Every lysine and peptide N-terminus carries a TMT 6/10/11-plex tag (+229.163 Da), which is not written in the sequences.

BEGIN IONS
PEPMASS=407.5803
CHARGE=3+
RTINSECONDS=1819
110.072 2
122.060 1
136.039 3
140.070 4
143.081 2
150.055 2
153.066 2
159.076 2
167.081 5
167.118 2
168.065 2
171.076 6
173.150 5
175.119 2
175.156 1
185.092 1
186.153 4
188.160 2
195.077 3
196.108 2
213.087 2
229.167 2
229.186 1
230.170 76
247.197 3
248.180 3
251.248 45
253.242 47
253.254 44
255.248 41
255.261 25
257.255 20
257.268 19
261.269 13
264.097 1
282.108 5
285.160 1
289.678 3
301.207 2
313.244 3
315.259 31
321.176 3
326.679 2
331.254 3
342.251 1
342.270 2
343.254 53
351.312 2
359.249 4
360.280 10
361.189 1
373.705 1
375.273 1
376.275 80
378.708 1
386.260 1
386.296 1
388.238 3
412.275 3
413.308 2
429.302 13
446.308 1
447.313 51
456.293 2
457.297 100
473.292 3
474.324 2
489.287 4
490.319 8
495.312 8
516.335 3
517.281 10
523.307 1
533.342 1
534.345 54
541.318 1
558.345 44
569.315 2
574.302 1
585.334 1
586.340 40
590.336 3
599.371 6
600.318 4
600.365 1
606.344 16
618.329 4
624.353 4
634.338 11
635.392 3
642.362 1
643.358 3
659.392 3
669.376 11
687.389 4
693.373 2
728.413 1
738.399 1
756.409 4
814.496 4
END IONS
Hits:
* INETSAK	very high
Elemental formula: C47[13C]8H95N11[15N]2O17; Precursor error: +1.0 ppm; Intensity explained: 55%; Cleavages seen: 6 of 6; Precursor neutral mass: 1219.719 Da; Order not shown by the fragments: none
Assignments: 457.297 is b2+, 376.275 is y1+, 230.170 is tag ion, 534.345 is y3+, 343.254 is b1+, 447.313 is y2+, 558.345 is a3+, 586.340 is b3+, 315.259 is a1+, 429.302 is a2+, 669.376 is b4-H2O+, 756.409 is b5-H2O+, 687.389 is b4+, 359.249 is y1-NH3+, 516.335 is y3-H2O+, 659.392 is a4+, 635.392 is y4+, 159.076 is internal-SA, 569.315 is b3-NH3+

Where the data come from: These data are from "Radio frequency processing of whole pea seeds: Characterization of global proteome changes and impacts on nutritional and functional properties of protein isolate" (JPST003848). This sample is of Lathyrus oleraceus subsp. oleraceus origin. Experimental condition: material: seed protein isolate. enzyme=trypsin. Which instrument? Q Exactive.